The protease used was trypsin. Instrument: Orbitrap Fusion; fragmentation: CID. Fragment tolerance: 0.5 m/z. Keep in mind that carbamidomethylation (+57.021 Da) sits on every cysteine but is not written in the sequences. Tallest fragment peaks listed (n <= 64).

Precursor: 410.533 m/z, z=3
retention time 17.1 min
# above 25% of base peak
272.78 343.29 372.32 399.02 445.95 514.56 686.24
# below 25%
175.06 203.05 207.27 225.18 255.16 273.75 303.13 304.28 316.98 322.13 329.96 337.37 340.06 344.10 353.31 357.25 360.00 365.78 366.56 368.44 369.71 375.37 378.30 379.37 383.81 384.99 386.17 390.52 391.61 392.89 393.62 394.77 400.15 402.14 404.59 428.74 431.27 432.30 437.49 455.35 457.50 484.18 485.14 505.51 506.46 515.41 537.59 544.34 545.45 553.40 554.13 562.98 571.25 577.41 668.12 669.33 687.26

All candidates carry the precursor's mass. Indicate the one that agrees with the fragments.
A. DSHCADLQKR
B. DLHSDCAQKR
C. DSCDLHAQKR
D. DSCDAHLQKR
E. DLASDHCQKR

A
Matched b and y ions: 15 for A, 6 for B, 6 for C, 10 for D and 4 for E.

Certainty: 0.99
Marked peaks: {"y2": 303.13, "y3": 431.27, "y4": 544.34, "y4 2+": 272.78, "y6 2+": 365.78, "y7 2+": 445.95, "y8 2+": 514.56, "y9 3+": 372.32, "b2": 203.05, "b3": 340.06, "b5": 571.25, "b6": 686.24, "b3-H2O": 322.13, "y8 3+ or b6 2+": 343.29, "parent-H2O 3+": 404.59, "y3 13C": 432.30, "b6 13C": 687.26}